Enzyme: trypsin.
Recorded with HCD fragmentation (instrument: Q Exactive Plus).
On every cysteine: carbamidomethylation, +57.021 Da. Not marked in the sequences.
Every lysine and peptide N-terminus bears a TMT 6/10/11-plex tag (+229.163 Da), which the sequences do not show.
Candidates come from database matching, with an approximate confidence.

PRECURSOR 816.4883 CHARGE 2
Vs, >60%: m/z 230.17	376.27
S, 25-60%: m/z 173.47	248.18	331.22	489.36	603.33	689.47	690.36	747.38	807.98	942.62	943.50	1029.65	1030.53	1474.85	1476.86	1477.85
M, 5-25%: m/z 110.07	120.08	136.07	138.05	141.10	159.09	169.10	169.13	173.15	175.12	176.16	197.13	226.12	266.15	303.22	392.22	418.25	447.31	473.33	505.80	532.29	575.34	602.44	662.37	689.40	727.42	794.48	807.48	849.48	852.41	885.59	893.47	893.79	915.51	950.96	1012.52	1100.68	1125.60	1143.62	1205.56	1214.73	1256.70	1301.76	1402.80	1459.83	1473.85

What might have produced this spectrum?
TSNASGPVSILK
Chance of being right: 0.99
Competing matches: none

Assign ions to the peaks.
169.13 = internal PV-CO, 197.13 = internal PV, 230.17 = cleaved tag, 303.22 = a1, 331.22 = b1, 376.27 = y1, 418.25 = b2, 489.36 = y2, 532.29 = b3, 575.34 = a4, 602.44 = y3, 603.33 = b4, 662.37 = a5, 689.47 = y4, 690.36 = b5, 747.38 = b6, 807.48 = parent-H2O^2, 807.98 = parent-NH3^2, 885.59 = y6, 915.51 = a8, 942.62 = y7, 943.50 = b8, 1012.52 = b9-H2O, 1029.65 = y8, 1030.53 = b9, 1100.68 = y9, 1125.60 = b10-H2O, 1143.62 = b10, 1214.73 = y10, 1256.70 = b11, 1301.76 = y11

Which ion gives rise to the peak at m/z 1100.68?
Assignment for m/z 1100.68: y9, i.e. the last 9 residues (ASGPVSILK), charge 1+.